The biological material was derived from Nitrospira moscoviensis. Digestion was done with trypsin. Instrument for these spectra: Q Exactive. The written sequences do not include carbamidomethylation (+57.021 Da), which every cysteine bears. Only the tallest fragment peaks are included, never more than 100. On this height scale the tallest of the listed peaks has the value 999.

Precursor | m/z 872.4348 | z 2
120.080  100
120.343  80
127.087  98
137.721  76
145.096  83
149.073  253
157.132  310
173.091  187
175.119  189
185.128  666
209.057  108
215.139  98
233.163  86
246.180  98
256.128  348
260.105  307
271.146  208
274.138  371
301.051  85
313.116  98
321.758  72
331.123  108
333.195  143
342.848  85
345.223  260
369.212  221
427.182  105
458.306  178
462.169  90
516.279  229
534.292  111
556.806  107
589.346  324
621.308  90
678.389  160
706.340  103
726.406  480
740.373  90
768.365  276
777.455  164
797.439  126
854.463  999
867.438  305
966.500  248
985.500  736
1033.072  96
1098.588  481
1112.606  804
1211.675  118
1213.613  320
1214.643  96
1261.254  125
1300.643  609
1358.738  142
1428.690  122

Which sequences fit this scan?
1. IAMQSDLMGAHMLGIR 0.99

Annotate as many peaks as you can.
y1 +R at 175.119; y3 +GI at 345.223; y4 +L at 458.306; y5 +M at 589.346; y6 +H at 726.406; y7 +A at 797.439; y8 +G at 854.463; y9 +M at 985.500; y10 +L at 1098.588; y11 +D at 1213.613; y12 +S at 1300.643; b2 +IA at 185.128; y13-NH3++ at 706.340; a2 at 157.132; int. MQ at 260.105; int. QSD-H2O at 313.116; int. QSD at 331.123
Probable second peptide in the scan: TATLFVPTHVEGFVVK (2+), giving b2 at 173.091; y2 at 246.180; b3 at 274.138; b5 at 534.292; y10 at 1112.606; y11 at 1211.675; y12 at 1358.738